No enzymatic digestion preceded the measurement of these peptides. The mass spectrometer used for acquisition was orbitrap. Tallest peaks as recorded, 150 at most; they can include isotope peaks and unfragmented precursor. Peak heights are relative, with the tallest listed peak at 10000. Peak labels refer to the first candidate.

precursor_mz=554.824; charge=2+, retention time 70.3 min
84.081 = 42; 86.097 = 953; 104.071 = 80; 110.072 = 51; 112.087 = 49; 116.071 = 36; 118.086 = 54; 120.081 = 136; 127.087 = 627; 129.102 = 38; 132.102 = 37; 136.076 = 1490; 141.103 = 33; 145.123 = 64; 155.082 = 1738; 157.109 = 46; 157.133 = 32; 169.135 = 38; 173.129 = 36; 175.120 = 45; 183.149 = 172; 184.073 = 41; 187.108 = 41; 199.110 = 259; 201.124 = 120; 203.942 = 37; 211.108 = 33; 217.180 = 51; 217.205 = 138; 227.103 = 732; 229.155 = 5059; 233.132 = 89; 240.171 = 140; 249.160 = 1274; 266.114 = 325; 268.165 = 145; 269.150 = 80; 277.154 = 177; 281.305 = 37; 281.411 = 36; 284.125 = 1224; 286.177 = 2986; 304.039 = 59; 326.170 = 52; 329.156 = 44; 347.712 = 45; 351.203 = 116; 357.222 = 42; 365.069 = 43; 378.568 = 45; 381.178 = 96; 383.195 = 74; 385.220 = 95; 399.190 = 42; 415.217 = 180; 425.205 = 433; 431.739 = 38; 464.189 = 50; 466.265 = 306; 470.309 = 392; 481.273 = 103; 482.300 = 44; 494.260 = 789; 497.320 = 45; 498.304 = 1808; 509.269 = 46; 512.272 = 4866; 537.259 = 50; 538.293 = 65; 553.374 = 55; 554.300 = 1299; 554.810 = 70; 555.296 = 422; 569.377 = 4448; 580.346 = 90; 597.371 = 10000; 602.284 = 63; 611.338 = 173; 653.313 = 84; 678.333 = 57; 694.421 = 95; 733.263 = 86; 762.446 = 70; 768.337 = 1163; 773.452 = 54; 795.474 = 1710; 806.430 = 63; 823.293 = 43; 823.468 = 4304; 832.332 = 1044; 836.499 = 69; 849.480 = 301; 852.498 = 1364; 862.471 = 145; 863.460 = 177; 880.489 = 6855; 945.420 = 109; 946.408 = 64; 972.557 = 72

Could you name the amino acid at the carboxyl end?
Leucine or isoleucine, written L/I.

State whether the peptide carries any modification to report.
No, nothing to report.

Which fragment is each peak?
b5 597.371
b8 880.489
y2 229.155
y5 512.272
a5 569.377
b7 823.468
y3 286.177
b4 498.304
internal GP 155.082
a7 795.474
a8 852.498
internal PEG 284.125
imm(L/I) 86.097
y5-H2O 494.260
internal PE 227.103
internal GP-CO 127.087
a4 470.309
internal PEG-H2O 266.114
internal PE-CO 199.110
y4 415.217
b8-NH3 863.460
y6 611.338
b8-H2O 862.471
y3-H2O 268.165
b4-NH3 481.273
internal PEGP 381.178
b3 385.220
b6 694.421
b5-NH3 580.346
internal VPEG 383.195
internal VPE 326.170
imm(R-NH3) 112.087
b6++ 347.712
a3 357.222
b8-H2O++ 431.739
y1 132.102

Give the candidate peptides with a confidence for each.
REVLVPEGPL
Conf.: 99%

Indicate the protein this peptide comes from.
Immunoglobulin superfamily member 8 (IGSF8, Q969P0), residues 28 to 37.

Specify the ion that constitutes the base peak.
m/z 597.371 is b5: the first 5 residues (REVLV), charge 1+.

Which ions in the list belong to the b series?
b3, b4, b5, b6, b7 and b8.

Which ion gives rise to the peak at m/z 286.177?
The identity of the m/z 286.177 peak is y3: the last 3 residues (GPL), charge 1+.